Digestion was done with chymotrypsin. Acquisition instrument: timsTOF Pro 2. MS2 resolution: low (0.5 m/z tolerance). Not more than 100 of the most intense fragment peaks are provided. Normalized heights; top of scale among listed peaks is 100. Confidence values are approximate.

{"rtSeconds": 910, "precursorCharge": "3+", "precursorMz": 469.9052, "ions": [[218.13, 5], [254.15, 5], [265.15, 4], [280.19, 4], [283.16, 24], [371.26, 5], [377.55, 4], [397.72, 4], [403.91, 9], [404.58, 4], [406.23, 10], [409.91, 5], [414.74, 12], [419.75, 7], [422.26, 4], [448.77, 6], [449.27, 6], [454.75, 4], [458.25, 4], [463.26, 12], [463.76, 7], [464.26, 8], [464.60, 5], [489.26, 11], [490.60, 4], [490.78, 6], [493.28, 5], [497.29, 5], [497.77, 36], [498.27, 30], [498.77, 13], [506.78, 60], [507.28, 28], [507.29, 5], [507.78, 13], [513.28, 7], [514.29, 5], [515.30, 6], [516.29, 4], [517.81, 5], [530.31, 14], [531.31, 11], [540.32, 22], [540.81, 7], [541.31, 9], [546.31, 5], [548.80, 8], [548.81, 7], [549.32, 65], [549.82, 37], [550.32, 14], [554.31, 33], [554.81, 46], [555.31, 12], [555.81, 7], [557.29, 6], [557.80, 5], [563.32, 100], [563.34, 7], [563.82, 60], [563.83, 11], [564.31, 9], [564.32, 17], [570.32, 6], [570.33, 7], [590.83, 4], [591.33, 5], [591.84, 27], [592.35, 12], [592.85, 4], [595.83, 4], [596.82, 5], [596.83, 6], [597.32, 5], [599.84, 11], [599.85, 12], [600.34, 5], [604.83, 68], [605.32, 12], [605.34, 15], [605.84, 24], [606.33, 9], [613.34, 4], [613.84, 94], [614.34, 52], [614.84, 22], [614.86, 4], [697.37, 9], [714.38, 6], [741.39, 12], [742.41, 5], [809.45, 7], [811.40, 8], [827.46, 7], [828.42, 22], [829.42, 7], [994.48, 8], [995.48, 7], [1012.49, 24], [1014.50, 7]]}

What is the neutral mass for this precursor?
Take the m/z, subtract 1.00728, multiply what remains by 3, and you get 1406.694 Da.

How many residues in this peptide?
12 amino acid residues.

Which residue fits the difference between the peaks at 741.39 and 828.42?
The spacing comes out at 87.03. That corresponds to serine (S), residue mass 87.03.

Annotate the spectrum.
[(563.32, "b10++"), (613.84, "b11++"), (604.83, "b11-H2O++"), (506.78, "b9++"), (497.77, "b9-H2O++"), (554.31, "b10-H2O++"), (1012.49, "b9"), (283.16, "y2"), (828.42, "b7"), (530.31, "b4"), (414.74, "b7++"), (741.39, "b6"), (463.26, "b8++"), (829.42, "b7 iso1"), (742.41, "b6 iso1")]

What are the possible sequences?
KRMNPNSPSITY - 0.99

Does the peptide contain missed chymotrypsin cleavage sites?
Zero missed sites.